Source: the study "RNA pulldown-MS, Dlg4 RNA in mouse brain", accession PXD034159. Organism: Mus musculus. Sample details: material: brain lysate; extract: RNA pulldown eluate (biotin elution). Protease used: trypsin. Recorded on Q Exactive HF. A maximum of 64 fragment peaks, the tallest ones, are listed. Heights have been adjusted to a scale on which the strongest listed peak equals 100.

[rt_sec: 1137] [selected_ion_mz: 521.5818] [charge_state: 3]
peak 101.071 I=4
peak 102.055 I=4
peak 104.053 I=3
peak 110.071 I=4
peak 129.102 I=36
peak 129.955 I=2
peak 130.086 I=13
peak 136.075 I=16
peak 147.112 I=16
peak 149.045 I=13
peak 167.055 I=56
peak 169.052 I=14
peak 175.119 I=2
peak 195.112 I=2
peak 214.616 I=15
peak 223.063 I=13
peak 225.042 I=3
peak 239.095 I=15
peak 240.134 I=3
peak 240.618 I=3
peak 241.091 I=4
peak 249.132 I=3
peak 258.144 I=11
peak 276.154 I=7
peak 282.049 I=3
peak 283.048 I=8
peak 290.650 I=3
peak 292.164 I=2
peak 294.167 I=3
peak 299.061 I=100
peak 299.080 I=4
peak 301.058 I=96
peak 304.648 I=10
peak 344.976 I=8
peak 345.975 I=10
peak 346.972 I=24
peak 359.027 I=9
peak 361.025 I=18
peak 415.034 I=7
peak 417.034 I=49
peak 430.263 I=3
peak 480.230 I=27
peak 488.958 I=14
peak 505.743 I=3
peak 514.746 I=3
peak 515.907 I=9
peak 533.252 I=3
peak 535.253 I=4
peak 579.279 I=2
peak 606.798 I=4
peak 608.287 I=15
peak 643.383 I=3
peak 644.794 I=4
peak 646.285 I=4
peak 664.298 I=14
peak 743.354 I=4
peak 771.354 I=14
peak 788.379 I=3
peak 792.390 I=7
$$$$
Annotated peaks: y1 147.112 | y2 276.154 | y4 535.253 | y5 664.298 | y6 792.390 | b2 294.167 | b4 480.230 | b4++ 240.618 | b5 608.287 | b5++ 304.648 | b6 771.354 | b8++ 514.746 | y1-H2O 129.102 | y1-NH3 130.086 | y2-H2O 258.144 | y5-H2O 646.285 | y8-H2O++ 533.252 | b8-H2O++ 505.743 | a6 743.354 | parent-NH3+++ 515.907 | imm(Q) 101.071 | imm(E) 102.055 | imm(M) 104.053 | imm(H) 110.071 | imm(Y) 136.075
Peptide matches:
#1 RHADQYKEQMEK - near certain
Molecular formula: C65H103N21O22S
Calculated monoisotopic mass: 1561.7307 Da
Source protein: Myosin-10 (Myh10, Q61879)
Location: 1863-1874
Protein's organism: Mus musculus
Precursor neutral mass: 1561.724 Da
Order taken from the database: R1-H2, A3-D4, Q9-M10